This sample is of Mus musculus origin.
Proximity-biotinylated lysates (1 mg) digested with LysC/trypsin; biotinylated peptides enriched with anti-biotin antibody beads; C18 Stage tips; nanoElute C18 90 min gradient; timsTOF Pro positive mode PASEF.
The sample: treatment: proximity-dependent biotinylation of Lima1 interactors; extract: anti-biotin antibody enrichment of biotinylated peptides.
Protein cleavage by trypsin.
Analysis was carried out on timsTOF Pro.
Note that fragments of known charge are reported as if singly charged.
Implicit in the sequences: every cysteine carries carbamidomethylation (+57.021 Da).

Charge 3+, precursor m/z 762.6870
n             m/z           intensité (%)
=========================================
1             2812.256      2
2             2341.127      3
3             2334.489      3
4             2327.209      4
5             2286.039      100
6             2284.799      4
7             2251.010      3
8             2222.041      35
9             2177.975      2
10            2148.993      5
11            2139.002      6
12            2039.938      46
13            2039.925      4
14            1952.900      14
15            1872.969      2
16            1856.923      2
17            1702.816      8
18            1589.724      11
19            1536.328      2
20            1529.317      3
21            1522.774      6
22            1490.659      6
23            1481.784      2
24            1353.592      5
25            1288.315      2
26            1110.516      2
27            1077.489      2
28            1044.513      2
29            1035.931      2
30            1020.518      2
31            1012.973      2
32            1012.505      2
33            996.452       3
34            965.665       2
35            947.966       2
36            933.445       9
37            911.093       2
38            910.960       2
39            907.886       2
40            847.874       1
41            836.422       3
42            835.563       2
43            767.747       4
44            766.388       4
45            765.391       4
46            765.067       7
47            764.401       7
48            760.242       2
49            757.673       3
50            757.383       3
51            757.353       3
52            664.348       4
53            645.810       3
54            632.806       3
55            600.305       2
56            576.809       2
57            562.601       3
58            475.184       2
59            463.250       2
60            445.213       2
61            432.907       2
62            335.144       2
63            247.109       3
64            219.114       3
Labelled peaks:
ion	m/z
a2	219.11
b2	247.11
b11²⁺	645.81
y6	664.35
y7	765.39
y8	836.42
b8	933.45
y9	996.45
y12	1353.59
y13	1490.66
y14	1589.72
y15	1702.82
y17	1952.90
y18	2039.94
y19	2139.00
parent	2286.04
Peptide call: M(ox)VSSYLVHHGYCATAEAFAR
Estimated probability: 99%
Close rivals: -
Formula: C100H148N28O30S2 | Calculated monoisotopic mass: 2285.0358 Da | Cleavages seen: 11 of 19 | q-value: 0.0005 | Species: Mus musculus | Neutral mass: 2285.039 Da | Order not fixed by the main ion series: S4-Y5, H9-Y11, A15-R20